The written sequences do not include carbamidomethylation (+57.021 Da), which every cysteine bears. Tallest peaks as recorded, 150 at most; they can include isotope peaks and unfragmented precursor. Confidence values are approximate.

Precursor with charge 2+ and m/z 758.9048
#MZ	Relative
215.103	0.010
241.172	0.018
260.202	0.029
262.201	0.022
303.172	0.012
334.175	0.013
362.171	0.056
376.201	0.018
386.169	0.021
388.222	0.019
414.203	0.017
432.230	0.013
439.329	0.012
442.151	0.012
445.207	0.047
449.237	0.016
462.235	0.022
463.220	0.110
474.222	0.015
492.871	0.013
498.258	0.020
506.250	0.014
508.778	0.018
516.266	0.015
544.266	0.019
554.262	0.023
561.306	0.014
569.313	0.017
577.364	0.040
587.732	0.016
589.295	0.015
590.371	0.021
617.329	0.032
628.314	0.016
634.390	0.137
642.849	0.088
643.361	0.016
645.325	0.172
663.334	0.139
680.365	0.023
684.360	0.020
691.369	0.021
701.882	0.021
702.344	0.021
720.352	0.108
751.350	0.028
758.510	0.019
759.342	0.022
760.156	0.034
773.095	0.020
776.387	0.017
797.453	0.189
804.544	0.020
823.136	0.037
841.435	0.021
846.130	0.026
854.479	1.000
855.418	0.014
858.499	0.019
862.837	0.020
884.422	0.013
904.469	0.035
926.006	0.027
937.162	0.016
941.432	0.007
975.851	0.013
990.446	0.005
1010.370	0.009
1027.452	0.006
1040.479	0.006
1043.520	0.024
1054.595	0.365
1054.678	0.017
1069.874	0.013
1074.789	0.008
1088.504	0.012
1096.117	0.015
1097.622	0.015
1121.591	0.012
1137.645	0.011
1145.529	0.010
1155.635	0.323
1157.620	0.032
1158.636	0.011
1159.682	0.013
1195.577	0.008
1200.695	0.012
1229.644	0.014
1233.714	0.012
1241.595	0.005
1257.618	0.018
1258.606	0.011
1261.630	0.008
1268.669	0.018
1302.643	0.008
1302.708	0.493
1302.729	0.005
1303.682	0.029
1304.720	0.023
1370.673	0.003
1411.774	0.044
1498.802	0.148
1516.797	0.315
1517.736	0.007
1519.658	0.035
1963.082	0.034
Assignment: DVFTK(+72.02)GYGFGLIK 0.90
Mods: lactylation on K5
Chemical formula: C73H109N15O20
Calculated monoisotopic mass: 1515.7973 Da
Error: -1.5 ppm
Share of listed intensity explained: 70%
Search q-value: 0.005
Taxon: Mus musculus
Stretches of unproven order: D1-V2, G10-L11
Labelled peaks: 215.10 b2, 334.18 a3, 362.17 b3, 445.21 b4-H2O, 449.24 FTK(+72.02) internal, 463.22 b4, 544.27 b9++, 569.31 y10-H2O++, 577.36 y5, 634.39 y6, 642.85 y11-H2O++, 645.33 b5-H2O, 663.33 b5, 702.34 b6-H2O, 720.35 b6, 797.45 y7, 854.48 y8, 1054.60 y9, 1137.65 y10-H2O, 1155.64 y10, 1257.62 b11, 1302.71 y11, 1370.67 b12, 1516.80 p

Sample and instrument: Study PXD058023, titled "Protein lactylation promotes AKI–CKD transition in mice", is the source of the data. The sample was prepared from Mus musculus. Digest: trypsin. Instrument of acquisition: timsTOF Pro. The software merged each recognised isotope cluster into one peak at charge 1.